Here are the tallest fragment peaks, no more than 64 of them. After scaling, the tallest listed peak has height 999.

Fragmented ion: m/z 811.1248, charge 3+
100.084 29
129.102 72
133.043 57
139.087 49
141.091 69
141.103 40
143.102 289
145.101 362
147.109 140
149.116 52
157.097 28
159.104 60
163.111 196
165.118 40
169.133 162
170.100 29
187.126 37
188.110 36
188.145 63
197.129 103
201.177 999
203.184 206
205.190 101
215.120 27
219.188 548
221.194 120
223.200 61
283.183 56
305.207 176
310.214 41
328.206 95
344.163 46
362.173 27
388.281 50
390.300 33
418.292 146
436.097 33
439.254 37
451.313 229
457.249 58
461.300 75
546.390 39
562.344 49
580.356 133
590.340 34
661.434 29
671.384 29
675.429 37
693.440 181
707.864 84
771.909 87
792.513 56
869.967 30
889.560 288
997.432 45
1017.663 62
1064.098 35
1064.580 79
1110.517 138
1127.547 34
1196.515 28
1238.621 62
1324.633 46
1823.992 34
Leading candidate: LK[iTRAQ8plex]EC[Carbamidomethyl]C[Carbamidomethyl]DK[iTRAQ8plex]PVLEK[iTRAQ8plex] - secure, 99%
Modified residues: an iTRAQ 8-plex tag on K2, carbamidomethylation on C4, carbamidomethylation on C5, an iTRAQ 8-plex tag on K7 and an iTRAQ 8-plex tag on K12 | Calculated monoisotopic mass: 2430.3743 Da | Error: -8.9 ppm | Matched intensity: 20% | Bond coverage: 8 of 11
Peak annotations: 451.313 (y1), 580.356 (y2), 693.440 (y3), 792.513 (y4), 889.560 (y5), 661.434 (y6(2+)), 546.390 (b2), 675.429 (b3), 1110.517 (b6), 771.909 (b7(2+)), 869.967 (b9(2+)), 562.344 (y2-18), 133.043 (immonium C(cam))

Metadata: Sample from Capra hircus. Sample conditions: strain: Anhui white goat; material: ovary; itraq mix: prepubertal and pubertal ovaries. Digestion: trypsin. Mass spectrometer used: Q Exactive HF.